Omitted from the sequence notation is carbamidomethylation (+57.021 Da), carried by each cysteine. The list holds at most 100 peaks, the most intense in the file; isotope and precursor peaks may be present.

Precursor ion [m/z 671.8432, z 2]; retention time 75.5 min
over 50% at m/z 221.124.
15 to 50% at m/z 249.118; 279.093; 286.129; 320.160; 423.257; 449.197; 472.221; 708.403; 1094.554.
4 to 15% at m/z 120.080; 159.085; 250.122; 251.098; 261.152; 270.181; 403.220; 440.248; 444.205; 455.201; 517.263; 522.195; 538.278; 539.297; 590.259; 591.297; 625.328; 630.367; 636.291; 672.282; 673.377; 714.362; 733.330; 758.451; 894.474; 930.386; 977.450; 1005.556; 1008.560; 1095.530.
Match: TFAEWGIDYLK
Confidence: very high, 99%
Other candidates: nothing close
Chemical formula: C65H91N13O18
Calculated mass: 1341.6605 Da
Error: +8.4 ppm
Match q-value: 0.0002
Observed mass: 1341.672 Da
Fragment annotation: 120.080: Imm-F; 221.124: a2; 249.118: b2; 320.160: b3; 423.257: y3; 449.197: b4; 472.221: int WGID; 538.278: y4; 708.403: y6; 894.474: y7; 1094.554: y9

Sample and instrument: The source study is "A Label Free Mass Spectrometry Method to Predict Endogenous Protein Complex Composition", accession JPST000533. Taxonomy: Arabidopsis thaliana. Enzymatic digestion was performed using trypsin.